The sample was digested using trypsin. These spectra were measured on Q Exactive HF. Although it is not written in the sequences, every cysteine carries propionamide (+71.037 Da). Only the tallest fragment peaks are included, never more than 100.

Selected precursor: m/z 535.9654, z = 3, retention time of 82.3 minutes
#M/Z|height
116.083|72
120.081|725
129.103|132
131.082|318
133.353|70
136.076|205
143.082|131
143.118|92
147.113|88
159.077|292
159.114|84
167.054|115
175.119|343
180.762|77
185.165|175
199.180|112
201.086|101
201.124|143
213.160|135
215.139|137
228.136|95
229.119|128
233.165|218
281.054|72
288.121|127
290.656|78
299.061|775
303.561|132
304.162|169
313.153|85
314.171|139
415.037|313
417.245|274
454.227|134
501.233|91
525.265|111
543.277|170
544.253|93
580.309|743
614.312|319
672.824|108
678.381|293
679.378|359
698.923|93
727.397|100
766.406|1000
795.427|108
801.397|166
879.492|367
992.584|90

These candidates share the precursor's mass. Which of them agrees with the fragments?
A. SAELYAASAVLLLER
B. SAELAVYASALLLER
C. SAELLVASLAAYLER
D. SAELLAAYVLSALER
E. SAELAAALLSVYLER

E

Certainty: firm
Marked peaks:
766.406: y6
580.309: y4
879.492: y7
679.378: y5
175.119: y1
614.312: b7
131.082: a2
159.077: b2
417.245: y3
136.076: Imm-Y
543.277: b6
304.162: y2
201.124: int LS
314.171: int AEL
454.227: b5-H2O
143.082: int AA
288.121: b3
525.265: b6-H2O
201.086: int AE
727.397: b8
992.584: y8
290.656: y4 2+